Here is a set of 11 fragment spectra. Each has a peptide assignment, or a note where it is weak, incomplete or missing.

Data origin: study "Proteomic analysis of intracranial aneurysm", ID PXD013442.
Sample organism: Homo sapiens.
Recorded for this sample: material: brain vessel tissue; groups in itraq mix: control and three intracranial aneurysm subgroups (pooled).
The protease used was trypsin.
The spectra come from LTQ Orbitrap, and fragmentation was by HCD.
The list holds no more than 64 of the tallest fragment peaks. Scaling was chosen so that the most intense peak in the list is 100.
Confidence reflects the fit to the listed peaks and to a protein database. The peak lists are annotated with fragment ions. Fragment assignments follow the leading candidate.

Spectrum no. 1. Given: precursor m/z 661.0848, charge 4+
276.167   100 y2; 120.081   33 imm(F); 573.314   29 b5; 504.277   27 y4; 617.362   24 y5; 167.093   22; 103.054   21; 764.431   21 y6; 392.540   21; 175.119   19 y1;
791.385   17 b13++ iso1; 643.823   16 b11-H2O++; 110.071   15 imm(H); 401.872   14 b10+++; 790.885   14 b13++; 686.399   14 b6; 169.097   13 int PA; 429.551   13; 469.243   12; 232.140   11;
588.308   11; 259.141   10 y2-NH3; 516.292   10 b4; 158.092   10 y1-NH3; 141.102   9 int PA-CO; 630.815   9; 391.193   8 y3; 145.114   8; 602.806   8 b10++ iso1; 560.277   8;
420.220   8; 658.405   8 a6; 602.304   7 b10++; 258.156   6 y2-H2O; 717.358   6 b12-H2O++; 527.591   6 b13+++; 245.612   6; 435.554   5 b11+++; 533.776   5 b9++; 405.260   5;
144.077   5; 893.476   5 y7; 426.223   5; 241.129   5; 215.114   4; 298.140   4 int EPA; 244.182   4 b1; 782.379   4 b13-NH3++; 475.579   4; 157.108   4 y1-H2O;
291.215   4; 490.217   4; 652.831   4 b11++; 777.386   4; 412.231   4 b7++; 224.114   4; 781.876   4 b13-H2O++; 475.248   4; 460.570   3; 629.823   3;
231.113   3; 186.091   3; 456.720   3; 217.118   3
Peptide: (itraq4)-VSGQGLHE(cam)GHTFEPAEFIIDTR
Confidence in the match: doubtful, 30%
Other possibilities: (itraq4)-VSGQGLH(cam)EGHTFEPAEFIIDTR (doubtful, 25%); (itraq4)-VSGQGLHEGH(cam)TFEPAEFIIDTR (doubtful, 20%)

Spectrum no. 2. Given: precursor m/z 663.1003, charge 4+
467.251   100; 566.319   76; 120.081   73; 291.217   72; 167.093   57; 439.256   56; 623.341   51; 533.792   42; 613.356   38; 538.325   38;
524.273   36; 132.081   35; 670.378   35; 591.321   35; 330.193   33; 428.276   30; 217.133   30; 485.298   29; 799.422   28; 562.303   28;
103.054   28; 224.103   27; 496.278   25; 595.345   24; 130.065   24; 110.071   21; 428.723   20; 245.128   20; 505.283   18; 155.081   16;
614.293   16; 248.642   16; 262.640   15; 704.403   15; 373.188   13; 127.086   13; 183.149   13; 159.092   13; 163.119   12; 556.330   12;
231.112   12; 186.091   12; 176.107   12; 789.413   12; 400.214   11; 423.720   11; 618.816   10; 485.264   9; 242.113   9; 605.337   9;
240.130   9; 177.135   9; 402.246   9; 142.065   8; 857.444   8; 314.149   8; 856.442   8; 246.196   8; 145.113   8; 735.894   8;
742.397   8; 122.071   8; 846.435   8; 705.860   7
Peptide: unidentified

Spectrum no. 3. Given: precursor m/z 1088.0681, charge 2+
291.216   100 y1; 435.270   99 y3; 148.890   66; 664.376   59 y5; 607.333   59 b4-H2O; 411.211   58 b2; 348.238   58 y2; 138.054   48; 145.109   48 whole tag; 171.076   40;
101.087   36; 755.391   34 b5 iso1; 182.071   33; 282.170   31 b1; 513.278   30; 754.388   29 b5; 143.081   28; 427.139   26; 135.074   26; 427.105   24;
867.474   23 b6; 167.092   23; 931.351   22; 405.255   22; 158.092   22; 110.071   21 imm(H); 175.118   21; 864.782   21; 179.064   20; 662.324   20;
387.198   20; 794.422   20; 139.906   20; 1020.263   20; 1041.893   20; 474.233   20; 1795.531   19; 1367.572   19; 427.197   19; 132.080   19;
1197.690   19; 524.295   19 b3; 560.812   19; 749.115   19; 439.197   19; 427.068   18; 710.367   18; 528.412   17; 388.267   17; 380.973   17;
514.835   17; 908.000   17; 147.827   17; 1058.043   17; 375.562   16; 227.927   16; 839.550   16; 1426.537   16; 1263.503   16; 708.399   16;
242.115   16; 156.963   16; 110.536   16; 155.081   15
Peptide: (itraq4)-HELTEISNVDVETQSGK(itraq4) as its M+1 isotope
Confidence in the match: confident, 99%
Other possibilities: nothing close
Modifications: an iTRAQ 4-plex tag on the N-terminus and an iTRAQ 4-plex tag on K17
Intensity explained: 36%
Order not fixed by the main ion series: T4-E5, S7-E12, T13-Q14

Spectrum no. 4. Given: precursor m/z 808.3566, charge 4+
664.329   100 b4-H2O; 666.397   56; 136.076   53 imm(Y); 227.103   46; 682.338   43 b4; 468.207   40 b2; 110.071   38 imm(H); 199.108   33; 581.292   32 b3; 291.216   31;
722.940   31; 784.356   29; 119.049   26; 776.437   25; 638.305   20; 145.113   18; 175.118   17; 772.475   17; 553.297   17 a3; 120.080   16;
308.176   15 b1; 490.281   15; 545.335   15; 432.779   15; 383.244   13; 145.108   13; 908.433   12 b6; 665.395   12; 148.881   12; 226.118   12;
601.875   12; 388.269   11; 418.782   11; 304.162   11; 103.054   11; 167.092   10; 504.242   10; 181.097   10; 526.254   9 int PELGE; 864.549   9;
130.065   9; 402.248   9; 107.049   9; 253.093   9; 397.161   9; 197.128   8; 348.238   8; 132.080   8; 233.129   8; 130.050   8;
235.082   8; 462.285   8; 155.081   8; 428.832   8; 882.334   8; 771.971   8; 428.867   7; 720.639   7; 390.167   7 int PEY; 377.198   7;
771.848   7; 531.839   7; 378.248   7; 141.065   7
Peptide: (itraq4)-YC(cam)LTPEYPELGEPAHN(deam)HHAHNYYNSA as its M+1 isotope
Confidence in the match: doubtful, 15%
Other possibilities: (itraq4)-YC(cam)LTPEYPELGEPAHNHHAHN(deam)YYNSA as its M+1 isotope (doubtful, 15%); (itraq4)-YC(cam)LTPEYPELGEPAHNHHAHNYYN(deam)SA as its M+1 isotope (doubtful, 10%)

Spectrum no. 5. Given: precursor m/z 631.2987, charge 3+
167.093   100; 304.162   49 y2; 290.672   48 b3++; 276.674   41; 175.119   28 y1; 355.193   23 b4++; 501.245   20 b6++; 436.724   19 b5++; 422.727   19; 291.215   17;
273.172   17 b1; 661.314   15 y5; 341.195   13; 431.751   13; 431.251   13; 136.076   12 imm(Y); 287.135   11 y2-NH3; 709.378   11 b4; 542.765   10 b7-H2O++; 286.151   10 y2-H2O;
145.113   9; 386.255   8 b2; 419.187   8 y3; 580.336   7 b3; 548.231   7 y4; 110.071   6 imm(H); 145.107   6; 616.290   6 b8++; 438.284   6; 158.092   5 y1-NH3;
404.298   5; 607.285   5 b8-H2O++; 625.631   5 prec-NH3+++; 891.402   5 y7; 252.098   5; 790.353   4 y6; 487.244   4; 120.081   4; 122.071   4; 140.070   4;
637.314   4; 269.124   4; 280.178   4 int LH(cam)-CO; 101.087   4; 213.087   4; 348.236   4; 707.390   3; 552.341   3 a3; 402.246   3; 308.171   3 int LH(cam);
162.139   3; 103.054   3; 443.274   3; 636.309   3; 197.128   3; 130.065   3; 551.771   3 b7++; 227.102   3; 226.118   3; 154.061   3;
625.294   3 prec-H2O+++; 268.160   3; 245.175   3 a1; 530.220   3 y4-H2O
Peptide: (itraq4)-QLH(cam)EYETELEDER
Confidence in the match: leaning, 75%
Other possibilities: nothing close

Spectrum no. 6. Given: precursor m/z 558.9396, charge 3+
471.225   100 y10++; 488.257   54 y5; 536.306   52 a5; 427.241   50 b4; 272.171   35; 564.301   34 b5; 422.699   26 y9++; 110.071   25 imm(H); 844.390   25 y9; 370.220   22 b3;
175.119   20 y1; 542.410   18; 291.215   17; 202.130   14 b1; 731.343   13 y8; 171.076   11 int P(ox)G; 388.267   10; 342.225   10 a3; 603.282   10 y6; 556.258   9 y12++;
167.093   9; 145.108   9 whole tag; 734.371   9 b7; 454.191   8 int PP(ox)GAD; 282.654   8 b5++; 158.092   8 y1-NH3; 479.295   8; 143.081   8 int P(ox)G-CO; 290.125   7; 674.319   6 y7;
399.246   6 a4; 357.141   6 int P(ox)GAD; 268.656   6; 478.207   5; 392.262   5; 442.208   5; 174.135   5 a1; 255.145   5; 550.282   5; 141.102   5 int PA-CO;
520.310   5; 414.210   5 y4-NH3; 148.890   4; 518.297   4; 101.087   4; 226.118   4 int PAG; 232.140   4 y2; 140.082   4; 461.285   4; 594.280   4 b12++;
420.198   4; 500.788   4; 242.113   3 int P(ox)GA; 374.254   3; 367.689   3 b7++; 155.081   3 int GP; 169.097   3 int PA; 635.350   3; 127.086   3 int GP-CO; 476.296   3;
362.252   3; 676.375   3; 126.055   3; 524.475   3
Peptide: (itraq4)-GPAGHP(ox)GPP(ox)GADGAQGR
Confidence in the match: leaning, 75%
Other possibilities: nothing close

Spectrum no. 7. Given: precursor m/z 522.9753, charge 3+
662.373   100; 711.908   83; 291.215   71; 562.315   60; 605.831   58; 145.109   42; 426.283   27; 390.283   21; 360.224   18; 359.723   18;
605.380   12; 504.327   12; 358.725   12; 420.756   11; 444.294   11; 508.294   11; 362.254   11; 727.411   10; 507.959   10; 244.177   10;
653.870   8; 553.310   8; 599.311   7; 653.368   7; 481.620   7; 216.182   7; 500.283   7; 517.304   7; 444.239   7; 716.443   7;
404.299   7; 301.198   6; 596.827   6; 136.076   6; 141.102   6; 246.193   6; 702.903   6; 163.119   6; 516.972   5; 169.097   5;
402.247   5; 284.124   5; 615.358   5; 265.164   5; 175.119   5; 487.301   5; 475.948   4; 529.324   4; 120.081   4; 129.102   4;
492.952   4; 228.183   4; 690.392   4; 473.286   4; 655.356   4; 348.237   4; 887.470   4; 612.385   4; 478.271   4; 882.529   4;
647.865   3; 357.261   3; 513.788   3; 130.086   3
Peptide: unassigned

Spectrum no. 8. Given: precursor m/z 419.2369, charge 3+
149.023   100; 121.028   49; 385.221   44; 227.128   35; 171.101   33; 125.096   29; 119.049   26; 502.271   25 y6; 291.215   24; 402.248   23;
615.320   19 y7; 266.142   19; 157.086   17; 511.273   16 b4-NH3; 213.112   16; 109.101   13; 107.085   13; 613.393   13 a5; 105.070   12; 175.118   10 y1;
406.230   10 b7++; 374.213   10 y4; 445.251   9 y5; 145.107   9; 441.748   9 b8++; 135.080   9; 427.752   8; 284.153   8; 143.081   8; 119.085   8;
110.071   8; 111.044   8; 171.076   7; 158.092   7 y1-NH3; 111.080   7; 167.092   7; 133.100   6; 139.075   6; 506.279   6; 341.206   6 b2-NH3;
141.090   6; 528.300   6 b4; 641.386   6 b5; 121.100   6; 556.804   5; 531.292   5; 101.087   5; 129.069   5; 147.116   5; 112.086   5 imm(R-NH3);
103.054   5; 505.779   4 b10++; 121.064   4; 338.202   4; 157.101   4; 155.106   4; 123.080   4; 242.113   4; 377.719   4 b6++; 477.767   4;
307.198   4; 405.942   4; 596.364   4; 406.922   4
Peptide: (itraq4)-GRP(ox)GLP(ox)GAAGAR
Confidence in the match: leaning, 75%
Other possibilities: nothing close

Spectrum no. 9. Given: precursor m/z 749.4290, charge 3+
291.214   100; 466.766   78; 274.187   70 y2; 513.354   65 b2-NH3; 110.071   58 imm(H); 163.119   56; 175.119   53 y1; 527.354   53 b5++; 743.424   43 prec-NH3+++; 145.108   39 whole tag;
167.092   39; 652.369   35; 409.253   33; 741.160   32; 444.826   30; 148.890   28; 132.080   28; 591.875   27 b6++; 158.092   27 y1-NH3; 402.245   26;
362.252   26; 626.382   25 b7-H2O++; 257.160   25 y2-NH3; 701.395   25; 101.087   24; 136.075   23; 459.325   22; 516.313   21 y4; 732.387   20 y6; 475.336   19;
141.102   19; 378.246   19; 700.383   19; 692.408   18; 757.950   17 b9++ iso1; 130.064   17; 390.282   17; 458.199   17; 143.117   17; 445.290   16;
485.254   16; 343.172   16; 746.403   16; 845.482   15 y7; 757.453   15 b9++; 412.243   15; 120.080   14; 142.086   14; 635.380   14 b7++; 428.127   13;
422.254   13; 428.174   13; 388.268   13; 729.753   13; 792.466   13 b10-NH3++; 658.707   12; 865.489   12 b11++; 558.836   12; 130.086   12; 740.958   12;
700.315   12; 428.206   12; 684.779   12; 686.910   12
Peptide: (itraq4)-LK(itraq4)NK(itraq4)HESMISELEVR as its M+1 isotope
Confidence in the match: confident, 99%
Other possibilities: nothing close
Modifications: an iTRAQ 4-plex tag on the N-terminus, an iTRAQ 4-plex tag on K2 and an iTRAQ 4-plex tag on K4
Intensity explained: 37%
Order not fixed by the main ion series: L1-H5, S10-E11, L12-E13

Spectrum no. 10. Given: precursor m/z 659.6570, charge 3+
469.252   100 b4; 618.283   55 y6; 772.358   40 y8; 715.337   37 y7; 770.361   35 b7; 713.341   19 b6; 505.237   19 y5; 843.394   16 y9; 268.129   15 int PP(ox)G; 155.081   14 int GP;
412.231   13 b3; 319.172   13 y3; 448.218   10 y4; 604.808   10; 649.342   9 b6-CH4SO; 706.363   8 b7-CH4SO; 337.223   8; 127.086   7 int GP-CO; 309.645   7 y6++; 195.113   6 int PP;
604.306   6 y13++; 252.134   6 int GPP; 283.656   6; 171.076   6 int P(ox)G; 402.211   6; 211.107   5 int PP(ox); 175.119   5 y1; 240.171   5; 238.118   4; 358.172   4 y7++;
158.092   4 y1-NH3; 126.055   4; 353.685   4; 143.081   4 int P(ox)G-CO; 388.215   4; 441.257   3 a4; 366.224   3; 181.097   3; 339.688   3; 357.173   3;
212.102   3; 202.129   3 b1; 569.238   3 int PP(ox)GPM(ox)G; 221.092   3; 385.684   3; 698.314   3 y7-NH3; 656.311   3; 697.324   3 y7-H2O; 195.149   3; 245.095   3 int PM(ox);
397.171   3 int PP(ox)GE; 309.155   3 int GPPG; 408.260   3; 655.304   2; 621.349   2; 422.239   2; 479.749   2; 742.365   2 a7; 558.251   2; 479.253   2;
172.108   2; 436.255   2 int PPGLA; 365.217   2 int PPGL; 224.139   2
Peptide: (itraq4)-GPP(ox)GPM(ox)GPPGLAGPP(ox)GESGR
Confidence in the match: leaning, 65%
Other possibilities: (itraq4)-GPP(ox)GP(ox)MGPPGLAGPP(ox)GESGR (doubtful, 5%)

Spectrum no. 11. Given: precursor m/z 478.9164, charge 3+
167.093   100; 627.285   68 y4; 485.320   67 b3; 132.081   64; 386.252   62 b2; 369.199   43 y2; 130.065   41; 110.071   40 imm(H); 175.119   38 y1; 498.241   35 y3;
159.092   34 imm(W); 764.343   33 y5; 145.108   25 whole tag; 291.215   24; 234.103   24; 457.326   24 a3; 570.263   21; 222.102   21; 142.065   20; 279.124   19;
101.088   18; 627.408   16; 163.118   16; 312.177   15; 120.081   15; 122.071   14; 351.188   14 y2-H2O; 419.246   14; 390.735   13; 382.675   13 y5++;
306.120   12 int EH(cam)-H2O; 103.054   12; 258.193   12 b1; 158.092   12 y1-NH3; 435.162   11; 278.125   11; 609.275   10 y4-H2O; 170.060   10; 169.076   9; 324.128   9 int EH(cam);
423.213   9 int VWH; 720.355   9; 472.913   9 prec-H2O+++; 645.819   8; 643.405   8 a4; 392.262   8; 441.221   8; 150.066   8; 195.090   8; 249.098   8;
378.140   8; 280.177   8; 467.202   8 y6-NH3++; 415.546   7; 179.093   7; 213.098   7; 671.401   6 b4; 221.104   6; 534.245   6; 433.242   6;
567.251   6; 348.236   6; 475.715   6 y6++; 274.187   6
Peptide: (itraq4)-IQVWHEEH(cam)R
Confidence in the match: tentative, 55%
Other possibilities: (itraq4)-IQVWH(cam)EEHR (doubtful, 5%); (itraq4)-IQVWHE(cam)EHR (doubtful, 5%)